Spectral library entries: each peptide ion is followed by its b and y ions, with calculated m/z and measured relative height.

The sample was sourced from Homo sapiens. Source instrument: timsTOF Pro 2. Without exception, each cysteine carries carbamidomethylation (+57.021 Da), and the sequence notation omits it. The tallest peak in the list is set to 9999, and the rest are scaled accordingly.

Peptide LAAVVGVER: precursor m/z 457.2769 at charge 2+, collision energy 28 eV
{256.166, 1753} b(3);
{403.230, 2231} y(3);
{460.251, 3266} y(4);
{511.324, 1434} b(6);
{559.320, 9999} y(5);
{658.388, 2668} y(6);
{729.425, 2032} y(7);
{800.462, 1673} y(8)

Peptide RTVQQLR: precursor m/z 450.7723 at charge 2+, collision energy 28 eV
{258.156, 5971} b(2);
{357.224, 6235} b(3);
{416.262, 6235} y(3);
{485.283, 4545} b(4);
{544.320, 9999} y(4);
{613.342, 6362} b(5);
{643.389, 4934} y(5);
{726.426, 2727} b(6);
{744.436, 4675} y(6)

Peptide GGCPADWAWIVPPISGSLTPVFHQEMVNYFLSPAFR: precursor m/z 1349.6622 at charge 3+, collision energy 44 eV
{558.198, 9120} b(6);
{690.393, 8769} y(6);
{815.314, 7192} b(8);
{1114.478, 9647} b(10);
{1213.546, 5439} b(11);
{1264.126, 5615} y(22)^2+;
{1320.668, 9999} y(23)^2+;
{1417.720, 8769} y(25)^2+;
{1467.255, 4211} y(26)^2+;
{1523.797, 4384} y(27)^2+;
{1652.355, 4736} y(29)^2+

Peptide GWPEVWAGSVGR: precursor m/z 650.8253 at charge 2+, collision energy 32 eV
{244.108, 5043} b(2);
{341.161, 3303} b(3);
{418.241, 2956} y(4);
{470.203, 1913} b(4);
{475.262, 4609} y(5);
{546.299, 9999} y(6);
{569.272, 1044} b(5);
{732.379, 9564} y(7);
{826.388, 3303} b(7);
{831.447, 3740} y(8);
{960.490, 1826} y(9);
{1057.542, 5912} y(10)

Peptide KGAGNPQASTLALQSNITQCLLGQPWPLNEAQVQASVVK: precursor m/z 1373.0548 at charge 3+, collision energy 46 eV
{503.319, 9384} y(5);
{730.446, 1538} y(7);
{982.534, 3845} y(18)^2+;
{1021.010, 5537} b(20)^2+;
{1119.091, 4768} y(20)^2+;
{1134.094, 6308} b(22)^2+;
{1162.605, 3383} b(23)^2+;
{1226.634, 8153} b(24)^2+;
{1368.200, 9999} b(26)^2+;
{1473.269, 1538} b(28)^2+;
{1546.813, 1999} y(28)^2+;
{1630.330, 1692} b(31)^2+;
{1665.896, 3076} y(15)

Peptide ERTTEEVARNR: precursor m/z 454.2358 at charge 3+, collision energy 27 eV
{286.151, 1305} b(2);
{308.188, 2732} y(5)^2+;
{372.709, 3354} y(6)^2+;
{387.199, 3354} b(3);
{437.230, 4721} y(7)^2+;
{487.754, 1428} y(8)^2+;
{488.246, 1925} b(4);
{538.278, 9999} y(9)^2+;
{593.794, 7143} b(10)^2+;
{617.289, 5590} b(5);
{746.332, 5590} b(6);
{845.400, 2174} b(7)